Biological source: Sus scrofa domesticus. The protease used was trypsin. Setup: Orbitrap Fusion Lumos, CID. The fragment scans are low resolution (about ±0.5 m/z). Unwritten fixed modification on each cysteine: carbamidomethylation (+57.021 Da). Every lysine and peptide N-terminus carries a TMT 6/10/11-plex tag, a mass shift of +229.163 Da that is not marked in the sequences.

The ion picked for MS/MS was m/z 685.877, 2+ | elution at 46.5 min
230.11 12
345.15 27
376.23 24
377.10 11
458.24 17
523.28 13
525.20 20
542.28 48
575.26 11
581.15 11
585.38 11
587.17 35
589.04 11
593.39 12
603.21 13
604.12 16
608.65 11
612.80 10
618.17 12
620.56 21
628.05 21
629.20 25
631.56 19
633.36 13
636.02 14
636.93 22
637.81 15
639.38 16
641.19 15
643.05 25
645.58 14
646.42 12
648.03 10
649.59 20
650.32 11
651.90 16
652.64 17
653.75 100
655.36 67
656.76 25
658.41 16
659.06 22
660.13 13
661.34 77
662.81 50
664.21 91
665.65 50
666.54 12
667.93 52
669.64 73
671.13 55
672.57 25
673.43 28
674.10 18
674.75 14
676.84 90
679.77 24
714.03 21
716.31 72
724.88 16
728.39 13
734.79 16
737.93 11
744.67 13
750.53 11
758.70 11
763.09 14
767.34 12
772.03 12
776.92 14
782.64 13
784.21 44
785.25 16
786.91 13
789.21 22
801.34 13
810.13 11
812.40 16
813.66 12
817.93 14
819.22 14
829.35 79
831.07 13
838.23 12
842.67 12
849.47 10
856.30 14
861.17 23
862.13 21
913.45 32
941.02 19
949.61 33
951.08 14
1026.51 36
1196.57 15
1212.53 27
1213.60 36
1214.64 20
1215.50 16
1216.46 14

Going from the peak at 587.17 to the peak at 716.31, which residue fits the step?
A gap of 129.14 fits glutamate (E), residue mass 129.04.

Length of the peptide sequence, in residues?
Residues: 10.

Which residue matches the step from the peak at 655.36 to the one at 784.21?
The separation is 128.85, consistent with glutamate (E) at residue mass 129.04.

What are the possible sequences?
1) DLEEIPGNVR | confident, 99%

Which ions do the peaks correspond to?
542.28 (y5); 655.36 (y6); 784.21 (y7); 913.45 (y8); 1026.51 (y9); 345.15 (b1); 458.24 (b2); 587.17 (b3); 716.31 (b4); 829.35 (b5); 1196.57 (b9); 525.20 (y5-NH3); 767.34 (y7-NH3); 676.84 (parent-H2O^2); 785.25 (y7 13C)

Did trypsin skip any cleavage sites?
Missed sites: 0.

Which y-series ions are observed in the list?
y5, y6, y7, y8 and y9.

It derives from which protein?
Lon protease homolog 2, peroxisomal (LONP2, A0A4X1TZP8), residues 807 to 816.

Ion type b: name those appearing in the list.
b1, b2, b3, b4, b5 and b9.